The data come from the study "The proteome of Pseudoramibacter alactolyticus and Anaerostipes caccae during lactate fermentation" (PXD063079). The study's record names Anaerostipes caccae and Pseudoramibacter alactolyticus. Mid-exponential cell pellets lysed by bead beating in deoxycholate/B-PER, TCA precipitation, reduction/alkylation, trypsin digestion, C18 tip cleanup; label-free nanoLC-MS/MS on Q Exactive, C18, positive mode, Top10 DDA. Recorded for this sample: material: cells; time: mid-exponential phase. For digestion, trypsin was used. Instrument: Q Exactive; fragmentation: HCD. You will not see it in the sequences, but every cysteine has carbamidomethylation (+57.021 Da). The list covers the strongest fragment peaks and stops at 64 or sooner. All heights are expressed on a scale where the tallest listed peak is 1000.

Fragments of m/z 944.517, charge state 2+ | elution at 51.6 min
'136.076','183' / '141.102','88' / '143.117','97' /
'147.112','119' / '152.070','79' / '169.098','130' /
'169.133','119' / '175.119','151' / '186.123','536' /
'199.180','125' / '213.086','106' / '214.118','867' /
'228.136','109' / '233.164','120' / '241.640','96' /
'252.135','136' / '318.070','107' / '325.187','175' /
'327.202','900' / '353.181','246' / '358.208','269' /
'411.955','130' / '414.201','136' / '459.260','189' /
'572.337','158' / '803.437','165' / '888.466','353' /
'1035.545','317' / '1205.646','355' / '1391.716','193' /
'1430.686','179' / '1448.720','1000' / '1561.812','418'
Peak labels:
1448.720  y15
327.202  b3
214.118  b2
186.123  a2
1561.812  y16
1205.646  y12
888.466  y9
1035.545  y10
358.208  y4
1391.716  y14
459.260  y5
572.337  y6
147.112  y1
228.136  int(LGG)
First choice: NVLLGGEGLFNTTLTGPGK
Reliability: firm
Runners-up: none close
PTMs: none; Formula: C84H138N22O27; Theoretical neutral mass: 1887.0102 Da; Observed mass: 1887.019 Da; Order not shown by the fragments: N1-V2, G6-E7, G8-L9, N11-T13, G16-G18